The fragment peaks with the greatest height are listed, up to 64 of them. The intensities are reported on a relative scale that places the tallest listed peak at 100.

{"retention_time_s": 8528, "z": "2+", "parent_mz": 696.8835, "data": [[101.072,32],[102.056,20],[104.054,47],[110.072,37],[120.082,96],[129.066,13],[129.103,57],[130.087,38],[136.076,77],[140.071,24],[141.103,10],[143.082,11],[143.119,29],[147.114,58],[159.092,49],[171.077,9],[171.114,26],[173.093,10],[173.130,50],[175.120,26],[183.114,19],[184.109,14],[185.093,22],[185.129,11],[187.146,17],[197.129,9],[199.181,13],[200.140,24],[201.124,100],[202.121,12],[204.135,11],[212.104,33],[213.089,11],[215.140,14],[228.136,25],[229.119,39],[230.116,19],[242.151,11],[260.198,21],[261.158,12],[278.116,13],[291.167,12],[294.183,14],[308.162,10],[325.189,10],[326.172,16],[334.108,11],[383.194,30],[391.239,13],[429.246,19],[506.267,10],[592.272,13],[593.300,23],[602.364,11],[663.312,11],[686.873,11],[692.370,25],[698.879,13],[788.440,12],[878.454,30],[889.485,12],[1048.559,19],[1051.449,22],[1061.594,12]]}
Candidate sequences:
1) ISMDAVQQLLFK	90%
Modified residues: none
Monoisotopic mass: 1391.7483 Da
Matched intensity: 35%
Bonds covered: 4 of 11
Protein: Dolichyl-diphosphooligosaccharide--protein glycosyltransferase subunit 1 (OST1, A0A1D8PK87)
Residues: 136-147
Organism: Candida albicans
Precursor neutral mass: 1391.752 Da
Peak identities: 147.114 y1, 294.183 y2, 1061.594 y9, 201.124 b2, 129.103 y1-H2O, 130.087 y1-NH3, 183.114 b2-H2O, 173.130 a2, 334.108 int. SMD, 101.072 imm. Q, 104.054 imm. M, 120.082 imm. F

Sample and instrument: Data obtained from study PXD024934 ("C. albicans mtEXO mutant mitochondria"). organism=Candida albicans. Conditions of this sample: material: isolated mitochondria; extract: FASP trypsin digest. Proteins were subjected to digestion with trypsin. Peptides were fragmented with HCD and the spectra were recorded on LTQ Orbitrap Elite.